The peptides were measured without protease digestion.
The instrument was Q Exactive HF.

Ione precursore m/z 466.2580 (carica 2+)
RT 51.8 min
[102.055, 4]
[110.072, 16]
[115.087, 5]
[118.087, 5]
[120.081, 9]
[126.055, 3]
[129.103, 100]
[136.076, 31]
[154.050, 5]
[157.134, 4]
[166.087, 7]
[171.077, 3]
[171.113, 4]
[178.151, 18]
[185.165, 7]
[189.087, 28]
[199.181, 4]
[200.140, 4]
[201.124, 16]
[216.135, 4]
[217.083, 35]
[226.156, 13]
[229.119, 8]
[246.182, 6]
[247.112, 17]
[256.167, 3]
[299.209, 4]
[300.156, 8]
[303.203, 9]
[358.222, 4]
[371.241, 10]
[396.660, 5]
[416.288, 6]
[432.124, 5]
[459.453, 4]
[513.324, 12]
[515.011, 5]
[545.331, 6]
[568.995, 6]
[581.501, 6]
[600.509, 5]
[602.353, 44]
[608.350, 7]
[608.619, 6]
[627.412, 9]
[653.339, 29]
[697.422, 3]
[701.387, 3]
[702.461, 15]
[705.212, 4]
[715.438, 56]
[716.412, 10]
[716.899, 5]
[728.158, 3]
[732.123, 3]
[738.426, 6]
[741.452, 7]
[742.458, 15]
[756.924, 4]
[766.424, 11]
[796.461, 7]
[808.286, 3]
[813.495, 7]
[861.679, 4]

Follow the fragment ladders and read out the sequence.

The uncharged mass of the precursor at m/z 466.2580 (2+) is 930.501 Da.

Series: y; read from: C-terminus; start: water plus a proton (19.018):
y1 118.087: +99.069 = V
y2 246.182: +128.095 = K
y3 303.203: +57.021 = G
y4 416.288: +113.085 = L/I
y5 545.331: +129.043 = E
y6 602.353: +57.022 = G
y7 715.438: +113.085 = L/I
Step from the last y ion to MH+: 216.07 = a gap that fits D + T, or E + S (order open)

These singly charged ions give only part of the sequence: [216.07]LGELGKV. Leu and Ile weigh the same, so both are written L.

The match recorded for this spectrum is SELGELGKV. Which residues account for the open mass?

SE weighs 216.075, for the gap of 216.07.
The whole peptide comes to 930.502 Da, against 930.501 measured.

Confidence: firm
Fragment annotation:
102.055	imm E
118.087	y1
189.087	a2
217.083	b2
246.182	y2
299.209	int. LGK
300.156	int. ELG
303.203	y3
358.222	y7^2+
416.288	y4
545.331	y5
602.353	y6
697.422	y7-H2O
715.438	y7